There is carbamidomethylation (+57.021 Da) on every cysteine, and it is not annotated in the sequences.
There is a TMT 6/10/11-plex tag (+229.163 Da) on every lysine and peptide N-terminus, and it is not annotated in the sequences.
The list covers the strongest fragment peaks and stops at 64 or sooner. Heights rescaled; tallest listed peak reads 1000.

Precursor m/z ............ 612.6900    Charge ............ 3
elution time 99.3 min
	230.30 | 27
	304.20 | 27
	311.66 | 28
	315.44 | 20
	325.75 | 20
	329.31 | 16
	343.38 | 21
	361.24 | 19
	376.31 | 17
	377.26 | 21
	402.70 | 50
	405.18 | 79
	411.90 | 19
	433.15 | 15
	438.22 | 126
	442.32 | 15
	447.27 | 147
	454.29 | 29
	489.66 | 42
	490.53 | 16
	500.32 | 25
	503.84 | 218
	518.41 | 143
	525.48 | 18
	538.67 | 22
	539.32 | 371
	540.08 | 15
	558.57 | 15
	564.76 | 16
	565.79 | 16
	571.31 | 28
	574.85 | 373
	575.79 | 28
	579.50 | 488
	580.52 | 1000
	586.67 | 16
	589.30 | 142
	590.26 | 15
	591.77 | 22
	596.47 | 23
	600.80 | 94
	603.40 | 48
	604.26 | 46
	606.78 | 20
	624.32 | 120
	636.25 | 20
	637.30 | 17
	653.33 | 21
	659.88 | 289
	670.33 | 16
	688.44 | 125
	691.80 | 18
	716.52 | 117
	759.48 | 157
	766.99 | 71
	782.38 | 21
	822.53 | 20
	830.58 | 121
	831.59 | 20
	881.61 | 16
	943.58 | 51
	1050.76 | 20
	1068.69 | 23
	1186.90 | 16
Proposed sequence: SHPVATALAAVALTER
Confidence: almost certain
Mods: only the fixed ones
Formula: C78[13C]4H139N22[15N]O24
Precursor mass error: +0.8 ppm
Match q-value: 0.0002
Observed mass: 1835.048 Da
Order not shown by the fragments: S1-H2, P3-T6, E15-R16
Marked peaks: {"y2": 304.20, "y3": 405.18, "y4": 518.41, "y5": 589.30, "y6": 688.44, "y7": 759.48, "y8": 830.58, "y9": 943.58, "b2": 454.29, "b6": 822.53, "b7++": 447.27, "b8++": 503.84, "b9++": 539.32, "b10++": 574.85, "b11++": 624.32, "b12++": 659.88, "b13++": 716.52, "b14++": 766.99, "y4-H2O": 500.32, "y5-H2O": 571.31, "p-H2O+++": 606.78, "y5 isotope": 590.26}

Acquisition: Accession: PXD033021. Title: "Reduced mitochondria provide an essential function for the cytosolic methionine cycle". Sample species: Paratrimastix pyriformis. Sample details: material: cells; tmt channels: differential centrifugation subcellular fractions (LOPIT). Enzymatic digestion was performed using trypsin. Instrument used: Orbitrap Fusion. Fragmentation used: CID. Expect fragment mass errors of up to 0.5 m/z.